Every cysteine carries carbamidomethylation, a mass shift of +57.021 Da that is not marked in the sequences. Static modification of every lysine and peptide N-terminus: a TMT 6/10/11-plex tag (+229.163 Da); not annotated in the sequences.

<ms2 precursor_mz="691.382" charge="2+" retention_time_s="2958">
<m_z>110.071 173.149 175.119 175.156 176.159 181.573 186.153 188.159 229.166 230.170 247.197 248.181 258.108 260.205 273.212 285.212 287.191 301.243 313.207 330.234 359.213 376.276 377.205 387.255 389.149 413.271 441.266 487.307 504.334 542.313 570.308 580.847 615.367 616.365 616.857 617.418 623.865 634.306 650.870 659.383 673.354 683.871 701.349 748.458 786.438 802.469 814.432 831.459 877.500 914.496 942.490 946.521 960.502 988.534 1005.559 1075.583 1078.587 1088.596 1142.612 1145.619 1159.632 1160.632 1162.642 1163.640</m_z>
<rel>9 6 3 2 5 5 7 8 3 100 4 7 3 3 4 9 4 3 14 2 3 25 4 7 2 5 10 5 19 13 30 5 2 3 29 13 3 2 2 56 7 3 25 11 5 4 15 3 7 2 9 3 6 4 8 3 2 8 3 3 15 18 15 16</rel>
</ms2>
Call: M(ox)QEMLQK [firm]
Mods: oxidation on M1; Monoisotopic mass: 1380.7511 Da; Cleavages seen: 6 of 6; Source protein: Septin-5 (Septin5, Q9Z2Q6); Residues: 355-361; Organism: Mus musculus; Order taken from the database: none
Fragment matches:
| m/z | ion |
|---|---|
| 230.17 | whole tag |
| 659.38 | precursor-CH4SO++ |
| 570.31 | b3-CH4SO+ |
| 701.35 | b4-CH4SO+ |
| 376.28 | y1+ |
| 504.33 | y2+ |
| 814.43 | b5-CH4SO+ |
| 617.42 | y3+ |
| 748.46 | y4+ |
| 441.27 | b2-CH4SO+ |
| 942.49 | b6-CH4SO+ |
| 1005.56 | y6+ |
| 877.50 | y5+ |
| 487.31 | y2-NH3+ |
| 988.53 | y6-NH3+ |
| 377.21 | b1+ |
| 634.31 | b3+ |

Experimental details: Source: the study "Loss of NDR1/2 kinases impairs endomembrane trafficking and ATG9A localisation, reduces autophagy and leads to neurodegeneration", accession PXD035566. The sample material stems from Mus musculus. Experimental condition: strain: C57BL/6J background; material: hippocampus; time: postnatal day 20; extract: total proteome (phospho-enrichment flow-through), high-pH reversed-phase fraction; tmt mix: 5 control and 5 Ndr1/2 double knockout hippocampi; fraction: high-pH fraction 4. Enzyme used for proteolysis: trypsin. Instrument: Orbitrap Eclipse (fragmentation by HCD).